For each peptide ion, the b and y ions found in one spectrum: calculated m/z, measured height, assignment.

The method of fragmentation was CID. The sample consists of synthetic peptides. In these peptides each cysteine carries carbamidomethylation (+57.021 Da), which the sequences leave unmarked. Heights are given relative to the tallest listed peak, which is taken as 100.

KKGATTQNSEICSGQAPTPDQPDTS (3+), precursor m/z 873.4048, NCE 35
productMz: 257.197; h: 1; annotation: b2,
productMz: 294.179; h: 1; annotation: b6^2,
productMz: 314.219; h: 2; annotation: b3,
productMz: 322.124; h: 1; annotation: y3,
productMz: 358.208; h: 1; annotation: b7^2,
productMz: 385.256; h: 1; annotation: b4,
productMz: 415.230; h: 1; annotation: b8^2,
productMz: 419.177; h: 8; annotation: y4,
productMz: 458.746; h: 1; annotation: b9^2,
productMz: 486.303; h: 1; annotation: b5,
productMz: 523.267; h: 2; annotation: b10^2,
productMz: 547.236; h: 2; annotation: y5,
productMz: 579.809; h: 3; annotation: b11^2,
productMz: 587.351; h: 1; annotation: b6,
productMz: 659.825; h: 2; annotation: b12^2,
productMz: 662.263; h: 1; annotation: y6,
productMz: 703.341; h: 2; annotation: b13^2,
productMz: 715.410; h: 1; annotation: b7,
productMz: 731.851; h: 1; annotation: b14^2,
productMz: 759.316; h: 14; annotation: y7,
productMz: 795.881; h: 8; annotation: b15^2,
productMz: 829.453; h: 2; annotation: b8,
productMz: 831.399; h: 29; annotation: b16^2,
productMz: 860.363; h: 1; annotation: y8,
productMz: 879.926; h: 1; annotation: b17^2,
productMz: 916.485; h: 1; annotation: b9,
productMz: 930.449; h: 39; annotation: b18^2,
productMz: 957.416; h: 10; annotation: y9,
productMz: 978.976; h: 1; annotation: b19^2,
productMz: 1028.453; h: 4; annotation: y10,
productMz: 1036.489; h: 15; annotation: b20^2,
productMz: 1045.527; h: 1; annotation: b10,
productMz: 1100.519; h: 100; annotation: b21^2,
productMz: 1149.045; h: 1; annotation: b22^2,
productMz: 1156.512; h: 1; annotation: y11,
productMz: 1158.611; h: 1; annotation: b11,
productMz: 1206.558; h: 10; annotation: b23^2,
productMz: 1213.533; h: 1; annotation: y12,
productMz: 1245.556; h: 1; annotation: y24^2,
productMz: 1257.082; h: 1; annotation: b24^2,
productMz: 1300.565; h: 1; annotation: y13,
productMz: 1318.642; h: 1; annotation: b12,
productMz: 1405.674; h: 1; annotation: b13,
productMz: 1460.596; h: 1; annotation: y14,
productMz: 1462.695; h: 1; annotation: b14,
productMz: 1573.680; h: 1; annotation: y15,
productMz: 1590.754; h: 1; annotation: b15,
productMz: 1661.791; h: 1; annotation: b16,
productMz: 1702.722; h: 1; annotation: y16,
productMz: 1789.755; h: 1; annotation: y17

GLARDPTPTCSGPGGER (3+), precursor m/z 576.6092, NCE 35
productMz: 171.113; h: 2; annotation: b2,
productMz: 175.119; h: 4; annotation: y1,
productMz: 181.095; h: 1; annotation: y3^2,
productMz: 209.606; h: 1; annotation: y4^2,
productMz: 242.150; h: 2; annotation: b3,
productMz: 257.143; h: 1; annotation: b5^2,
productMz: 258.132; h: 9; annotation: y5^2,
productMz: 286.643; h: 1; annotation: y6^2,
productMz: 304.162; h: 1; annotation: y2,
productMz: 305.669; h: 2; annotation: b6^2,
productMz: 330.159; h: 3; annotation: y7^2,
productMz: 356.193; h: 14; annotation: b7^2,
productMz: 361.183; h: 4; annotation: y3,
productMz: 398.251; h: 5; annotation: b4,
productMz: 404.719; h: 4; annotation: b8^2,
productMz: 410.174; h: 17; annotation: y8^2,
productMz: 418.204; h: 8; annotation: y4,
productMz: 455.243; h: 26; annotation: b9^2,
productMz: 509.225; h: 100; annotation: y10^2,
productMz: 513.278; h: 18; annotation: b5,
productMz: 515.257; h: 42; annotation: y5,
productMz: 535.258; h: 48; annotation: b10^2,
productMz: 559.748; h: 9; annotation: y11^2,
productMz: 572.279; h: 18; annotation: y6,
productMz: 607.285; h: 40; annotation: b12^2,
productMz: 608.275; h: 18; annotation: y12^2,
productMz: 610.331; h: 2; annotation: b6,
productMz: 659.311; h: 44; annotation: y7,
productMz: 665.788; h: 5; annotation: y13^2,
productMz: 684.322; h: 6; annotation: b14^2,
productMz: 711.378; h: 94; annotation: b7,
productMz: 743.839; h: 8; annotation: y14^2,
productMz: 777.354; h: 9; annotation: b16^2,
productMz: 779.357; h: 30; annotation: y15^2,
productMz: 808.431; h: 5; annotation: b8,
productMz: 819.341; h: 21; annotation: y8,
productMz: 835.899; h: 1; annotation: y16^2,
productMz: 909.479; h: 11; annotation: b9,
productMz: 920.389; h: 6; annotation: y9,
productMz: 1017.442; h: 11; annotation: y10,
productMz: 1069.510; h: 1; annotation: b10,
productMz: 1156.542; h: 1; annotation: b11,
productMz: 1213.563; h: 2; annotation: b12,
productMz: 1215.542; h: 1; annotation: y12

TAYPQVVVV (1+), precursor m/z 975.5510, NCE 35
productMz: 336.155; h: 1; annotation: b3,
productMz: 415.292; h: 1; annotation: y4,
productMz: 433.208; h: 1; annotation: b4,
productMz: 543.350; h: 2; annotation: y5,
productMz: 561.267; h: 4; annotation: b5,
productMz: 640.403; h: 42; annotation: y6,
productMz: 660.335; h: 29; annotation: b6,
productMz: 759.404; h: 80; annotation: b7,
productMz: 803.466; h: 22; annotation: y7,
productMz: 858.472; h: 100; annotation: b8,
productMz: 874.503; h: 1; annotation: y8

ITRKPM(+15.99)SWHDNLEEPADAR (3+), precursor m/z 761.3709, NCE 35
productMz: 216.614; h: 1; annotation: y4^2,
productMz: 246.156; h: 17; annotation: y2,
productMz: 250.171; h: 1; annotation: b4^2,
productMz: 265.140; h: 1; annotation: y5^2,
productMz: 361.183; h: 1; annotation: y3,
productMz: 371.240; h: 2; annotation: b3,
productMz: 372.215; h: 1; annotation: b6^2,
productMz: 394.183; h: 1; annotation: y7^2,
productMz: 499.335; h: 5; annotation: b4,
productMz: 529.273; h: 14; annotation: y5,
productMz: 565.260; h: 2; annotation: y10^2,
productMz: 577.300; h: 8; annotation: b9^2,
productMz: 596.388; h: 9; annotation: b5,
productMz: 633.789; h: 6; annotation: y11^2,
productMz: 634.814; h: 20; annotation: b10^2,
productMz: 658.315; h: 7; annotation: y6,
productMz: 691.835; h: 8; annotation: b11^2,
productMz: 726.829; h: 5; annotation: y12^2,
productMz: 743.423; h: 49; annotation: b6,
productMz: 748.377; h: 21; annotation: b12^2,
productMz: 770.345; h: 3; annotation: y13^2,
productMz: 787.358; h: 12; annotation: y7,
productMz: 812.899; h: 9; annotation: b13^2,
productMz: 830.455; h: 1; annotation: b7,
productMz: 877.420; h: 24; annotation: b14^2,
productMz: 892.389; h: 5; annotation: y15^2,
productMz: 900.442; h: 6; annotation: y8,
productMz: 925.946; h: 2; annotation: b15^2,
productMz: 956.436; h: 3; annotation: y16^2,
productMz: 961.465; h: 2; annotation: b16^2,
productMz: 1014.485; h: 11; annotation: y9,
productMz: 1016.535; h: 5; annotation: b8,
productMz: 1018.978; h: 100; annotation: b17^2,
productMz: 1034.487; h: 2; annotation: y17^2,
productMz: 1129.512; h: 9; annotation: y10,
productMz: 1153.594; h: 1; annotation: b9,
productMz: 1266.571; h: 3; annotation: y11,
productMz: 1268.620; h: 2; annotation: b10,
productMz: 1452.650; h: 1; annotation: y12,
productMz: 1495.747; h: 1; annotation: b12,
productMz: 1539.682; h: 1; annotation: y13,
productMz: 1624.790; h: 1; annotation: b13

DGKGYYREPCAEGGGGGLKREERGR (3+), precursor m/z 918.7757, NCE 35
productMz: 259.146; h: 1; annotation: y4^2,
productMz: 323.667; h: 1; annotation: y5^2,
productMz: 358.172; h: 1; annotation: b4,
productMz: 388.242; h: 8; annotation: y3,
productMz: 401.718; h: 2; annotation: y6^2,
productMz: 465.765; h: 1; annotation: y7^2,
productMz: 485.225; h: 1; annotation: b8^2,
productMz: 517.284; h: 10; annotation: y4,
productMz: 521.235; h: 2; annotation: b5,
productMz: 522.307; h: 1; annotation: y8^2,
productMz: 533.751; h: 1; annotation: b9^2,
productMz: 550.818; h: 1; annotation: y9^2,
productMz: 579.329; h: 2; annotation: y10^2,
productMz: 607.839; h: 2; annotation: y11^2,
productMz: 613.767; h: 2; annotation: b10^2,
productMz: 636.350; h: 2; annotation: y12^2,
productMz: 646.327; h: 4; annotation: y5,
productMz: 649.285; h: 1; annotation: b11^2,
productMz: 664.861; h: 51; annotation: y13^2,
productMz: 684.299; h: 2; annotation: b6,
productMz: 713.806; h: 1; annotation: b12^2,
productMz: 742.317; h: 2; annotation: b13^2,
productMz: 764.901; h: 3; annotation: y15^2,
productMz: 799.339; h: 2; annotation: b15^2,
productMz: 802.428; h: 2; annotation: y6,
productMz: 827.849; h: 6; annotation: b16^2,
productMz: 840.400; h: 16; annotation: b7,
productMz: 844.916; h: 6; annotation: y16^2,
productMz: 893.442; h: 100; annotation: y17^2,
productMz: 930.523; h: 1; annotation: y7,
productMz: 957.964; h: 9; annotation: y18^2,
productMz: 969.442; h: 20; annotation: b8,
productMz: 976.950; h: 4; annotation: b19^2,
productMz: 1043.607; h: 1; annotation: y8,
productMz: 1066.495; h: 2; annotation: b9,
productMz: 1117.546; h: 3; annotation: y20^2,
productMz: 1119.521; h: 40; annotation: b21^2,
productMz: 1157.650; h: 1; annotation: y10,
productMz: 1184.043; h: 40; annotation: b22^2,
productMz: 1214.671; h: 1; annotation: y11,
productMz: 1226.526; h: 2; annotation: b10,
productMz: 1227.588; h: 1; annotation: y22^2,
productMz: 1262.093; h: 11; annotation: b23^2,
productMz: 1271.693; h: 1; annotation: y12,
productMz: 1291.636; h: 5; annotation: y23^2,
productMz: 1297.563; h: 1; annotation: b11,
productMz: 1328.714; h: 1; annotation: y13,
productMz: 1426.606; h: 22; annotation: b12,
productMz: 1457.757; h: 1; annotation: y14,
productMz: 1483.627; h: 1; annotation: b13,
productMz: 1540.649; h: 1; annotation: b14,
productMz: 1597.670; h: 1; annotation: b15,
productMz: 1654.691; h: 1; annotation: b16,
productMz: 1711.713; h: 1; annotation: b17,
productMz: 1824.797; h: 1; annotation: b18,
productMz: 1952.892; h: 1; annotation: b19

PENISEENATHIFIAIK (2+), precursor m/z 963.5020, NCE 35
productMz: 331.234; h: 24; annotation: y3,
productMz: 341.146; h: 34; annotation: b3,
productMz: 444.318; h: 18; annotation: y4,
productMz: 454.230; h: 36; annotation: b4,
productMz: 507.311; h: 5; annotation: y9^2,
productMz: 541.262; h: 15; annotation: b5,
productMz: 564.332; h: 2; annotation: y10^2,
productMz: 591.386; h: 36; annotation: y5,
productMz: 611.770; h: 19; annotation: b11^2,
productMz: 668.312; h: 16; annotation: b12^2,
productMz: 670.304; h: 13; annotation: b6,
productMz: 693.375; h: 3; annotation: y12^2,
productMz: 704.471; h: 39; annotation: y6,
productMz: 741.847; h: 11; annotation: b13^2,
productMz: 793.433; h: 19; annotation: y14^2,
productMz: 798.389; h: 35; annotation: b14^2,
productMz: 799.347; h: 56; annotation: b7,
productMz: 833.907; h: 57; annotation: b15^2,
productMz: 841.529; h: 40; annotation: y7,
productMz: 850.454; h: 86; annotation: y15^2,
productMz: 890.449; h: 31; annotation: b16^2,
productMz: 913.390; h: 13; annotation: b8,
productMz: 914.976; h: 16; annotation: y16^2,
productMz: 942.577; h: 100; annotation: y8,
productMz: 984.427; h: 16; annotation: b9,
productMz: 1013.614; h: 27; annotation: y9,
productMz: 1127.657; h: 50; annotation: y10,
productMz: 1222.533; h: 34; annotation: b11,
productMz: 1256.700; h: 49; annotation: y11,
productMz: 1335.618; h: 49; annotation: b12,
productMz: 1385.742; h: 38; annotation: y12,
productMz: 1472.774; h: 48; annotation: y13,
productMz: 1482.686; h: 25; annotation: b13,
productMz: 1585.858; h: 10; annotation: y14,
productMz: 1595.770; h: 31; annotation: b14,
productMz: 1666.807; h: 17; annotation: b15,
productMz: 1699.901; h: 3; annotation: y15,
productMz: 1779.891; h: 8; annotation: b16

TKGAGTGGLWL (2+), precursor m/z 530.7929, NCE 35
productMz: 208.119; h: 1; annotation: b5^2,
productMz: 230.150; h: 15; annotation: b2,
productMz: 287.153; h: 4; annotation: b7^2,
productMz: 287.171; h: 4; annotation: b3,
productMz: 318.181; h: 47; annotation: y2,
productMz: 358.208; h: 17; annotation: b4,
productMz: 372.206; h: 4; annotation: b9^2,
productMz: 415.230; h: 8; annotation: b5,
productMz: 431.265; h: 4; annotation: y3,
productMz: 465.246; h: 100; annotation: b10^2,
productMz: 480.269; h: 1; annotation: y10^2,
productMz: 488.287; h: 3; annotation: y4,
productMz: 516.278; h: 19; annotation: b6,
productMz: 545.308; h: 5; annotation: y5,
productMz: 573.299; h: 7; annotation: b7,
productMz: 630.321; h: 4; annotation: b8,
productMz: 646.356; h: 5; annotation: y6,
productMz: 703.377; h: 19; annotation: y7,
productMz: 743.405; h: 82; annotation: b9,
productMz: 774.414; h: 3; annotation: y8,
productMz: 831.436; h: 33; annotation: y9,
productMz: 929.484; h: 38; annotation: b10,
productMz: 959.531; h: 1; annotation: y10

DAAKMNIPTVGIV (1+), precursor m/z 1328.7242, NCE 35
productMz: 386.203; h: 1; annotation: b4,
productMz: 387.260; h: 1; annotation: y4,
productMz: 488.308; h: 1; annotation: y5,
productMz: 517.244; h: 4; annotation: b5,
productMz: 585.361; h: 22; annotation: y6,
productMz: 631.287; h: 5; annotation: b6,
productMz: 698.445; h: 5; annotation: y7,
productMz: 744.371; h: 70; annotation: b7,
productMz: 812.488; h: 3; annotation: y8,
productMz: 841.424; h: 4; annotation: b8,
productMz: 942.471; h: 6; annotation: b9,
productMz: 943.528; h: 2; annotation: y9,
productMz: 1041.540; h: 100; annotation: b10,
productMz: 1071.623; h: 9; annotation: y10,
productMz: 1098.561; h: 15; annotation: b11,
productMz: 1142.660; h: 5; annotation: y11,
productMz: 1211.645; h: 77; annotation: b12,
productMz: 1213.697; h: 18; annotation: y12